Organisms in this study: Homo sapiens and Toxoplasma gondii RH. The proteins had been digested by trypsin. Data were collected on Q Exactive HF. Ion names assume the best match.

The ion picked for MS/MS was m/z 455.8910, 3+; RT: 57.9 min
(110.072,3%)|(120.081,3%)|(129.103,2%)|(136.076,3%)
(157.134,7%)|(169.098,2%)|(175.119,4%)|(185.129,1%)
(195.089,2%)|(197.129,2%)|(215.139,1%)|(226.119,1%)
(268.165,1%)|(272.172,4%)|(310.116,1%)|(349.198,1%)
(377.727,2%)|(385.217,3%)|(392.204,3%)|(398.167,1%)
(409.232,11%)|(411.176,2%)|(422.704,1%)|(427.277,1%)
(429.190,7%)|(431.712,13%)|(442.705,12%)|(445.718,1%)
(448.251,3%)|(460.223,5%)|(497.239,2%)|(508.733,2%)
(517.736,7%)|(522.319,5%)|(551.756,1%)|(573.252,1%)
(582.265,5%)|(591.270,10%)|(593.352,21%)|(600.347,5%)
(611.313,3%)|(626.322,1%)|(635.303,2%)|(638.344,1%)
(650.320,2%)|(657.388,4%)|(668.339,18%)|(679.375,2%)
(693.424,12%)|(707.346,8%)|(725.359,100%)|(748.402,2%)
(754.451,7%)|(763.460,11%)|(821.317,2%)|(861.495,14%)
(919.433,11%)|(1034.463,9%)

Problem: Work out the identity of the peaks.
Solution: y1 +R (175.119), y4 +SVS (448.251), y5 +Y (611.313), y6 +G (668.339), y7 +G (725.359), y8²⁺ +H (431.712), y9 +G (919.433), y9²⁺ (460.223), y10 +D (1034.463), y10²⁺ (517.736), y11²⁺ +F (591.270), b2 +AI (185.129), y6-H2O (650.320), y7-H2O (707.346), y8-H2O²⁺ (422.704), y10-H2O²⁺ (508.733), y11-H2O²⁺ (582.265), a2 (157.134), int. GH (195.089), int. DGH (310.116), Imm-H (110.072), Imm-F (120.081), Imm-Y (136.076)

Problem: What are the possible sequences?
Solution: AIFDGHGGYSVSR, near certain